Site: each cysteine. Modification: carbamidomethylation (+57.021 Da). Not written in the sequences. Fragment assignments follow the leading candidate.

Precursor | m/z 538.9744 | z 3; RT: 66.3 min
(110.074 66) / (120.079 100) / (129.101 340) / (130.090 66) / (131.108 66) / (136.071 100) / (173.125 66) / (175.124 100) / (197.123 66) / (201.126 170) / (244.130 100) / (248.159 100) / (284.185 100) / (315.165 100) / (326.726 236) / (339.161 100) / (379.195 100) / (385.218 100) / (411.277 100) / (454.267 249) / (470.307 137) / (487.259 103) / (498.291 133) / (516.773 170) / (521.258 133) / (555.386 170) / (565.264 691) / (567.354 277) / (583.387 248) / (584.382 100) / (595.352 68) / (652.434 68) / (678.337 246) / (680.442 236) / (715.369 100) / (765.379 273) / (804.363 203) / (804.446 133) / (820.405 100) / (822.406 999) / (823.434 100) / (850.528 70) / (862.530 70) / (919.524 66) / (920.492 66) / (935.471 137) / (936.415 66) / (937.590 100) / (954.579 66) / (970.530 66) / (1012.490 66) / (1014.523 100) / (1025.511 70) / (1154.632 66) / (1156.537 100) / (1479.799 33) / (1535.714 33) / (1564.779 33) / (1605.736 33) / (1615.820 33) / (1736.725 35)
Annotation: 248.16 y2 | 379.20 y3 | 565.26 y5 | 678.34 y6 | 765.38 y7 | 822.41 y8 | 935.47 y9 | 516.77 y10++ | 583.39 b5 | 680.44 b6 | 850.53 b8 | 937.59 b9 | 129.10 y1-H2O | 1014.52 y10-H2O | 555.39 a5 | 652.43 a6 | 244.13 KD internal
Assignment: IKDLLPLGSIDAMTK - high, 99%
Chemical formula: C72H127N17O22S | Precursor mass error: -3.0 ppm | Stretches of unproven order: I1-L5, D11-A12, T14-K15

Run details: Sample species: Cyprinus carpio. Conditions of this sample: material: skin mucus; treatment: Ichthyophthirius multifiliis exposure by cohabitation; time: 9 days post-exposure; group: exposed 9 days. The digestion used trypsin. Acquisition was done on TripleTOF 5600.